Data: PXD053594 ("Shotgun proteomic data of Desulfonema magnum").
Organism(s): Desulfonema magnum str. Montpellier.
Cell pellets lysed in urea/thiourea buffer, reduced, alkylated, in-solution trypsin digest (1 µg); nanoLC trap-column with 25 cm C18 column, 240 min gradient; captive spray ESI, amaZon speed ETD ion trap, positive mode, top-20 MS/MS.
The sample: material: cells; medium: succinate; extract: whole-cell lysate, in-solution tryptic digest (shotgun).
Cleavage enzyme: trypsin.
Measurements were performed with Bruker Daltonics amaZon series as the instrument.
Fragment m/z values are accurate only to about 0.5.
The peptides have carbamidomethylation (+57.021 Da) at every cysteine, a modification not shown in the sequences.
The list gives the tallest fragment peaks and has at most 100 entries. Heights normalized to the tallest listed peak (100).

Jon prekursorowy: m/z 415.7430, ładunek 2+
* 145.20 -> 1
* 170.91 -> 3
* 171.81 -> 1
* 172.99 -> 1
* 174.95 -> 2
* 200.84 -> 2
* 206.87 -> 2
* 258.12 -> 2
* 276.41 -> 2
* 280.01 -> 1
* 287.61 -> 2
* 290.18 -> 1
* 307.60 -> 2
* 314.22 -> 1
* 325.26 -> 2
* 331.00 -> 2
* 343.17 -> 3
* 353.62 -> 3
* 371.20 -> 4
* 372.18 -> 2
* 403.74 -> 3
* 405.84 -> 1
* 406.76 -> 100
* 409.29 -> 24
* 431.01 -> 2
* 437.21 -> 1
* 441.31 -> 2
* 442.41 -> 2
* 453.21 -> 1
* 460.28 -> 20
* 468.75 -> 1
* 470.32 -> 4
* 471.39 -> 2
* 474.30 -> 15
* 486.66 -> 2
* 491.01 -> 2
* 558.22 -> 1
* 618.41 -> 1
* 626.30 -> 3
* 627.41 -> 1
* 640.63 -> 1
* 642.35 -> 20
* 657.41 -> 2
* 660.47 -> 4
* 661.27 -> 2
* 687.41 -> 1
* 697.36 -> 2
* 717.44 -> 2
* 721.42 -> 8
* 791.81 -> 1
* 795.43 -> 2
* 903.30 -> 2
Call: IGSIVADR (secure)
Modifications: none
Chemical formula: C35H63N11O12
Intensity explained: 57%
Backbone bonds with an ion: 5 of 7
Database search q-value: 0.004
Protein: D-3-phosphoglycerate dehydrogenase (serA2, A0A975GS90)
Location: 151-158
Taxon: Desulfonema magnum
Order not shown by the fragments: I1-G2, A6-D7
Fragment annotation: 174.95 -> y1; 258.12 -> b3; 371.20 -> b4; 406.76 -> parent-H2O(2+); 460.28 -> y4; 470.32 -> b5; 642.35 -> y6-H2O; 660.47 -> y6; 661.27 -> y6 M+1